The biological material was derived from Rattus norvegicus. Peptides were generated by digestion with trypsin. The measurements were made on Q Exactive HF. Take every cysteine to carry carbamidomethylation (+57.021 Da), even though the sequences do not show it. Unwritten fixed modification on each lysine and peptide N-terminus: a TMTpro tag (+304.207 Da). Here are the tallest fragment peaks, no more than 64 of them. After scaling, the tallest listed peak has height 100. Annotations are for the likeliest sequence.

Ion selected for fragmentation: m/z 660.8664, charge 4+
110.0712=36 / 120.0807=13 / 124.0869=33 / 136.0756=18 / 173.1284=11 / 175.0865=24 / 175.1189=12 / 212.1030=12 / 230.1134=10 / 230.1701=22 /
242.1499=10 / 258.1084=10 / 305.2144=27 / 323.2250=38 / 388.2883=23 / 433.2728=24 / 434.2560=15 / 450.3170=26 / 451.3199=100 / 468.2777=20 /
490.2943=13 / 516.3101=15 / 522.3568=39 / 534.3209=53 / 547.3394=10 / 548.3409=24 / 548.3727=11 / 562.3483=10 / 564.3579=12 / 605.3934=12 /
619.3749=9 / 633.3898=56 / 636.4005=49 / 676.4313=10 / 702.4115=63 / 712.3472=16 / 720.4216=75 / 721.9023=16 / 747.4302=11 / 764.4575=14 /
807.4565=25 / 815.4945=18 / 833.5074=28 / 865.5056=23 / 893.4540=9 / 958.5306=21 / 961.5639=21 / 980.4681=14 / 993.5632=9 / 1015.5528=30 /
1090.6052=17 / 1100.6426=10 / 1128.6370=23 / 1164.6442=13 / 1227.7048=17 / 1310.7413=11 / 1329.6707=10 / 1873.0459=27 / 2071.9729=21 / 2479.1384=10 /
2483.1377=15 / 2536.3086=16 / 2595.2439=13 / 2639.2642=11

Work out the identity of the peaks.
451.3199 [y1], 522.3568 [y2], 636.4005 [y3], 764.4575 [y4], 865.5056 [y5], 993.5632 [y6], 433.2728 [b1], 534.3209 [b2], 633.3898 [b3], 720.4216 [b4], 833.5074 [b5], 961.5639 [b6], 1090.6052 [b7], 619.3749 [y3-NH3], 747.4302 [y4-NH3], 516.3101 [b2-H2O], 702.4115 [b4-H2O], 815.4945 [b5-H2O], 605.3934 [a3], 212.1030 [internal QT-H2O], 230.1134 [internal QT], 242.1499 [internal LQ], 258.1084 [internal QE], 305.2144 [cleaved tag]

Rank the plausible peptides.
{"QTVSLQEQNTTLQTQNAK": "99%"}

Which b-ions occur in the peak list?
b1, b2, b3, b4, b5, b6 and b7.